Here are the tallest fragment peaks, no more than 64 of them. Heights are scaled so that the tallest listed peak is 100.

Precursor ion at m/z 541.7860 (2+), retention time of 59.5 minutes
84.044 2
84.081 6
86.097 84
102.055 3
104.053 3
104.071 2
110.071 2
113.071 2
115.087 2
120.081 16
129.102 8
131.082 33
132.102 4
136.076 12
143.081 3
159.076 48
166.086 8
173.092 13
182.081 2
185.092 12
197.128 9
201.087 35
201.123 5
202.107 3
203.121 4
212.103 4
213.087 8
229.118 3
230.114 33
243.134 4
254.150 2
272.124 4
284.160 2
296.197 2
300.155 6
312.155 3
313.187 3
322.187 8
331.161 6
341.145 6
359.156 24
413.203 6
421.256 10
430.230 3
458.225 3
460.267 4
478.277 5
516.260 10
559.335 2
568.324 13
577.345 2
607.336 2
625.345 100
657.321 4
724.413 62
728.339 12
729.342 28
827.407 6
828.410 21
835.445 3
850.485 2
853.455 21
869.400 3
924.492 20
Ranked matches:
1. SAAEVGFVRF: 0.99
Modified residues: none
Elemental formula: C50H75N13O14
Explained intensity: 64%
Source protein: DNA mismatch repair protein Msh2 (MSH2, P43246)
Ion assignments:
- 166.086: y1
- 322.187: y2
- 421.256: y3
- 568.324: y4
- 625.345: y5
- 724.413: y6
- 853.455: y7
- 924.492: y8
- 159.076: b2
- 230.114: b3
- 359.156: b4
- 458.225: b5
- 835.445: y7-H2O
- 212.103: b3-H2O
- 341.145: b4-H2O
- 131.082: a2
- 331.161: a4
- 430.230: a5
- 115.087: internal AA-CO
- 143.081: internal AA
- 173.092: internal AE-CO
- 201.087: internal AE
- 201.123: internal EV-CO
- 229.118: internal EV
- 272.124: internal AAE
- 300.155: internal AEV
- 460.267: internal GFVR
- 84.044: imm. E-H2O
- 102.055: imm. E
- 120.081: imm. F

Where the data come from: Organisms in this study: Homo sapiens and Human immunodeficiency virus 1. The sample: strain: CD4.221-C*12:02; material: B lymphoblastoid cells; treatment: HIV-1 NL4-3 PolV472A infection; genotype: virus Pol V472A mutant; time: 3 days post infection; extract: HLA class I peptides (W6/32 immunoprecipitation); fraction: odd fraction pool. Proteolytic digestion was not part of the sample preparation. Acquired on Q Exactive HF.